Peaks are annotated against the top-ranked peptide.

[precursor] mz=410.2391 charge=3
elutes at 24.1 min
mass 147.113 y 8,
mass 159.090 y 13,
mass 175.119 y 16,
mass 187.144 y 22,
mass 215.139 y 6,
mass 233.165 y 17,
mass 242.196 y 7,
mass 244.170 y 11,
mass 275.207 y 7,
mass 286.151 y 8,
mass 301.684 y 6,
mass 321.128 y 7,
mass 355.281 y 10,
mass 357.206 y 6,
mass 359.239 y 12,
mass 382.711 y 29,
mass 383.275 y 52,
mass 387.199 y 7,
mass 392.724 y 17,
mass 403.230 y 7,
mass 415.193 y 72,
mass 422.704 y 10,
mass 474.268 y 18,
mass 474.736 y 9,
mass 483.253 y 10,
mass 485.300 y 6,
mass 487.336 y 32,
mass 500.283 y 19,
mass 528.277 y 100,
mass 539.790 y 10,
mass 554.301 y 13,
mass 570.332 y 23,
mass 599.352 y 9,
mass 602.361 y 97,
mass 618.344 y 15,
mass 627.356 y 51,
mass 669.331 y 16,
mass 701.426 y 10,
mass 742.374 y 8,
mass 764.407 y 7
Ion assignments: y1+ = 147.113, y4+ = 487.336, y4++ = 244.170, y5+ = 602.361, y5++ = 301.684, y6+ = 701.426, b2+ = 286.151, b3+ = 415.193, b4+ = 528.277, b6+ = 742.374, a3+ = 387.199, a4+ = 500.283
Leading candidate: REELVDAIRK
Match confidence: 0.99
Next best: none in contention
Mods: none
Molecular formula: C52H93N17O17
Precursor mass error: +1.6 ppm
Intensity explained: 47%
Cleavages seen: 6 of 9
Precursor neutral mass: 1227.695 Da

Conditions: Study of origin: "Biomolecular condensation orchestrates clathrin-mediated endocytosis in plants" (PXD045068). The analysed material came from Arabidopsis thaliana. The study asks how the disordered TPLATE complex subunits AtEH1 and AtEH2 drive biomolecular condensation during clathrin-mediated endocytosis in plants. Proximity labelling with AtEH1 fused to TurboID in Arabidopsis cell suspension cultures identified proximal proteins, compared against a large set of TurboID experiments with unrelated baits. Experimental condition: strain: PSB-D; material: cell suspension culture. The protease used was trypsin. Instrument for these spectra: Q Exactive.